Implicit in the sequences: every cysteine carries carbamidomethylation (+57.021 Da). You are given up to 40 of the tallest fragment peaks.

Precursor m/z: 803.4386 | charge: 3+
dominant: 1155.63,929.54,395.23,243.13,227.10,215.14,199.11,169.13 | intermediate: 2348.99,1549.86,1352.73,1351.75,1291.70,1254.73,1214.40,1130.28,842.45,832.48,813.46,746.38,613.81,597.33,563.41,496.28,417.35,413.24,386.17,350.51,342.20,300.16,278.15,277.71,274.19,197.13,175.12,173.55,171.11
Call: LEVAMLTTPTPVPEPPNPHLVR
Chance of being right: 0.90
PTMs: none; Molecular formula: C109H178N28O31S; Theoretical neutral mass: 2407.2934 Da; Error: +0.3 ppm; Backbone bonds with an ion: 10 of 21; Organism: Leishmania tarentolae; Order taken from the database: L1-E2, M5-T8, P9-T10, P11-V12, P13-E14, P16-L20
Fragment ions:
internal PV-CO	169.13
internal VA	171.11
y1	175.12
internal PV	197.13
internal TP	199.11
a2	215.14
internal PE	227.10
b2	243.13
y2	274.19
internal EVA	300.16
b3	342.20
b4-H2O	395.23
b4	413.24
y7	832.48
y8	929.54
y10	1155.63
y12	1351.75
y14	1549.86

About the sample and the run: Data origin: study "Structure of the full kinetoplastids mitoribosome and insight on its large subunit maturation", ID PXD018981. The study covers Leishmania tarentolae and Trypanosoma cruzi cruzi. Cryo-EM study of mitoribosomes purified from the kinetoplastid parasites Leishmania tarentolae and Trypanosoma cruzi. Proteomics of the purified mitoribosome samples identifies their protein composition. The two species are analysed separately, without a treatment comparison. Proteins were cut into peptides with trypsin. Tandem mass spectra were obtained on Q Exactive.